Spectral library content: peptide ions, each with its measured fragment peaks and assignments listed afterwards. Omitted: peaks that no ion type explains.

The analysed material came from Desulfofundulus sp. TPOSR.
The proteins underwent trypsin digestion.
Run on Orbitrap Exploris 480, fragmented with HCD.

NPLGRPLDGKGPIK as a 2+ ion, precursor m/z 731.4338
(129.103 m/z, 977) "y(1)-H2O+", (147.114 m/z, 208) "y(1)+",
(325.190 m/z, 126) "b(3)+", (357.251 m/z, 252) "y(3)+",
(414.274 m/z, 590) "y(4)+", (538.312 m/z, 303) "b(5)+",
(599.391 m/z, 747) "y(6)+", (601.840 m/z, 192) "b(12)++",
(649.867 m/z, 137) "b(13)-NH3++", (658.378 m/z, 281) "b(13)++",
(674.408 m/z, 247) "y(13)++", (863.479 m/z, 999) "b(8)+",
(924.554 m/z, 272) "y(9)+", (1048.582 m/z, 752) "b(10)+",
(1087.605 m/z, 159) "b(11)-H2O+", (1105.630 m/z, 306) "b(11)+"
Chance of being right: 99%